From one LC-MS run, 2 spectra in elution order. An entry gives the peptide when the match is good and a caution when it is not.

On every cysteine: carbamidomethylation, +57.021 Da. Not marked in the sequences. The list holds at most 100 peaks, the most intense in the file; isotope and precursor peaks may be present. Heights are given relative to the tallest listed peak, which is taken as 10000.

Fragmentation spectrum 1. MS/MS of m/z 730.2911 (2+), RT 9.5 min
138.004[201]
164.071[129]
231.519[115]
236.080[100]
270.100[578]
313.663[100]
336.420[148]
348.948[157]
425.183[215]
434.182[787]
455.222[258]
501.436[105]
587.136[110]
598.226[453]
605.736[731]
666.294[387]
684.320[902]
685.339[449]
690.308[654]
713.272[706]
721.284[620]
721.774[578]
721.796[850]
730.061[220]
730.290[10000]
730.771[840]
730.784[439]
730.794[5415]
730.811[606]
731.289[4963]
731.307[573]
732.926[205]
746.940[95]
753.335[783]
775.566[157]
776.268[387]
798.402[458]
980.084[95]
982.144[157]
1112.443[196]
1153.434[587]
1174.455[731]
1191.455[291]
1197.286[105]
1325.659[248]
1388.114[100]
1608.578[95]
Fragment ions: none made
Proposed peptide: no confident match
Observed mass: 1458.568 Da

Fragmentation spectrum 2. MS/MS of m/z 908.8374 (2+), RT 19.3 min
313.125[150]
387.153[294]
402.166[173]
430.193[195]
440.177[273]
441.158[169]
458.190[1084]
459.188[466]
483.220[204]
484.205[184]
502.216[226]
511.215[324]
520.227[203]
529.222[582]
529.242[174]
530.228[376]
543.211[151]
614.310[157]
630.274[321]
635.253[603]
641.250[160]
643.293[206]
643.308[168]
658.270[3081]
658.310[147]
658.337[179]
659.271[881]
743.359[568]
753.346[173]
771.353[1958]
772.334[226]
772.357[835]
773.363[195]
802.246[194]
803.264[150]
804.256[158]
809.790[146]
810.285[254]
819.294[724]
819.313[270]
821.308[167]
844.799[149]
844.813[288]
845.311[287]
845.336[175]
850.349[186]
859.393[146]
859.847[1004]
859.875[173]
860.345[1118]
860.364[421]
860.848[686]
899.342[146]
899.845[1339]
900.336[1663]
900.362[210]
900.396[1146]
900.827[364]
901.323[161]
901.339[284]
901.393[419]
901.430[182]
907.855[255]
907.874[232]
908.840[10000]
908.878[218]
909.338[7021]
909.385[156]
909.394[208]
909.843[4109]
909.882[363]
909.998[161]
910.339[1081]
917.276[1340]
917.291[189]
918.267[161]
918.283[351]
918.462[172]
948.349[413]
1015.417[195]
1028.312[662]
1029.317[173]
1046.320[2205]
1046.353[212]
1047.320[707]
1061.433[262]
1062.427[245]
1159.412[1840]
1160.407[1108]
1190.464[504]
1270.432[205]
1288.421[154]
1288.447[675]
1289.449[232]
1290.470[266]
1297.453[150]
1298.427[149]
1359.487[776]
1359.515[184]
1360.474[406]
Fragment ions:
y4: 520.227
y5 +D: 635.253
y6 +S[Phospho]: 802.246
y7 +D: 917.276
y8 +E: 1046.320
y9 +L: 1159.412
y10 +E: 1288.447
y11 +A: 1359.487
y14++ +AEE: 844.813
b5: 458.190
b6 +A: 529.222
b7 +E: 658.270
b8 +L: 771.353
b9 +E: 900.396
b10 +D: 1015.417
b12 +S[Phospho]D: 1297.453
y4-H2O: 502.216
y7-H3PO4: 819.294
y8-H3PO4: 948.349
y8-H2O: 1028.312
y9-H3PO4: 1061.433
y10-H3PO4: 1190.464
y10-H2O: 1270.432
b5-H2O: 440.177
b6-H2O: 511.215
b8-H2O: 753.346
a5: 430.193
a7: 630.274
a8: 743.359
precursor-H3PO4++: 859.847
precursor-H2O++: 899.845
precursor-NH3++: 900.336
precursor++: 908.840
b6 M+1: 530.228
b7 M+1: 659.271
b8 M+1: 772.357
b8 M+2: 773.363
y14++ M+1: 845.311
precursor-H3PO4++ M+1: 860.345
precursor-H3PO4++ M+2: 860.848
precursor++ M+1: 909.338
precursor++ M+2: 909.843
precursor++ M+3: 910.339
y7 M+1: 918.283
y8-H2O M+1: 1029.317
y8 M+1: 1047.320
y9-H3PO4 M+1: 1062.427
y9 M+1: 1160.407
y10 M+1: 1289.449
Proposed peptide: GAAEEAELEDS[Phospho]DDEEK (high, 90%)
Molecular formula: C68H106N17O39P
Observed mass: 1815.660 Da

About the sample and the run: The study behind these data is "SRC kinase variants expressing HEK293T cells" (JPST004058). This one is from Homo sapiens. Recorded for this sample: strain: HEK293T; material: cell lysate; extract: TiO2 phosphopeptide enrichment. The proteins were cleaved with trypsin.